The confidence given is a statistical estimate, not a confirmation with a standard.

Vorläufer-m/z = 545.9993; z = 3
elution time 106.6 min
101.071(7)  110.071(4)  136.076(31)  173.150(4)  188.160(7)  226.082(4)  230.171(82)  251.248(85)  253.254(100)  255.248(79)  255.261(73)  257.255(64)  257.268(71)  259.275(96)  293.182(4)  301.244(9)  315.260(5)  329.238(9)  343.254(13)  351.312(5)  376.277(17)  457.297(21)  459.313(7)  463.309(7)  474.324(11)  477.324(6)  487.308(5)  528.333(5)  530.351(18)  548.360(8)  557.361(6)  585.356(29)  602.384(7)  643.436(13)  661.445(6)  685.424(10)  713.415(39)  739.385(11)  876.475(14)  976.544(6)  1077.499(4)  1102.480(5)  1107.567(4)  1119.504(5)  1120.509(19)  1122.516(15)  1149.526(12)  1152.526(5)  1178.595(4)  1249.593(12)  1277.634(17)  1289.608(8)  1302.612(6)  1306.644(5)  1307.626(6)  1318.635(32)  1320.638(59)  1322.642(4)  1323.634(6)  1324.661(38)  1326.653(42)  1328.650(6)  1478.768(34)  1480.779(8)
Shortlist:
1) [+229.1629]-INQQYVIATK[+229.1629] | 99%
PTMs: a TMT 6/10/11-plex tag on the N-terminus and a TMT 6/10/11-plex tag on K10 | Molecular formula: C69[13C]8H128N16[15N]2O20 | Monoisotopic mass: 1634.9761 Da | Precursor error: -0.0 ppm | Backbone bonds with an ion: 9 of 9 | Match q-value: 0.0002 | Residues whose order the peaks leave open: none
Ion assignments: imm. Q (101.07); imm. Y (136.08); intact tag (230.17); a1 (315.26); b1 (343.25); y1 (376.28); b2 (457.30); y2-H2O (459.31); y2 (477.32); y3-H2O (530.35); y3 (548.36); a3 (557.36); b3 (585.36); y4-H2O (643.44); y4 (661.45); a4 (685.42); b4 (713.42); b5 (876.48)

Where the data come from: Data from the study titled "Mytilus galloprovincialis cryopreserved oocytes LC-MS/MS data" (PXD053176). The sample was taken from Mytilus galloprovincialis. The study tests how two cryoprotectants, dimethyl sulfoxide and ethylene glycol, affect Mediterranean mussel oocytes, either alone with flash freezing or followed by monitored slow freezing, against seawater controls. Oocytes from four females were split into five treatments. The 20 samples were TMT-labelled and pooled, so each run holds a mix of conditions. Experimental condition: material: oocytes; multiplexed conditions: seawater control, DMSO 1.5 M, ethylene glycol 1.5 M, each cryoprotectant with flash freezing or monitored slow freezing; fraction: 6. For digestion, trypsin was used. Data acquired on LTQ Orbitrap Elite.